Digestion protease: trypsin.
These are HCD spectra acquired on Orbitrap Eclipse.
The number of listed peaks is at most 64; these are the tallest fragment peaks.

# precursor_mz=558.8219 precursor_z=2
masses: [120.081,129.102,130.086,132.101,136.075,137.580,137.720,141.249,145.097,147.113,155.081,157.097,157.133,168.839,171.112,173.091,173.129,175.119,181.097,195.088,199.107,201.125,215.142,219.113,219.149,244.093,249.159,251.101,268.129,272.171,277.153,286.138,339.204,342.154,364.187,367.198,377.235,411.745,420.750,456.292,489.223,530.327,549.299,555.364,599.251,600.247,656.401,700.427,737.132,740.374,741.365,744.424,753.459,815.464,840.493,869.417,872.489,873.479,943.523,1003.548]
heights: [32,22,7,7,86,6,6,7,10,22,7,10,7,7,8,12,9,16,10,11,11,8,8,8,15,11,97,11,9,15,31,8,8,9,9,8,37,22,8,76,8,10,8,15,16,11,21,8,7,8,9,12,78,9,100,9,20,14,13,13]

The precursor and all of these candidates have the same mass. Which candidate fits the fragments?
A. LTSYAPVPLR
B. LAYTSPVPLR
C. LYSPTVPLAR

C
Ion matches (b and y): 4 for A, 2 for B and 11 for C.

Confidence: confident, 99%
Fragment ions: imm Y (136.075), PT-CO internal (171.112), TV-CO internal (173.129), y(1) (175.119), PT-H2O internal (181.097), PT internal (199.107), TV internal (201.125), a(2) (249.159), YS internal (251.101), SPT-H2O internal (268.129), b(2) (277.153), SPT internal (286.138), b(3) (364.187), y(7)(2+) (377.235), y(8)-H2O(2+) (411.745), y(8)(2+) (420.750), y(4) (456.292), y(5) (555.364), y(6) (656.401), y(7) (753.459), y(8) (840.493), y(9) (1003.548)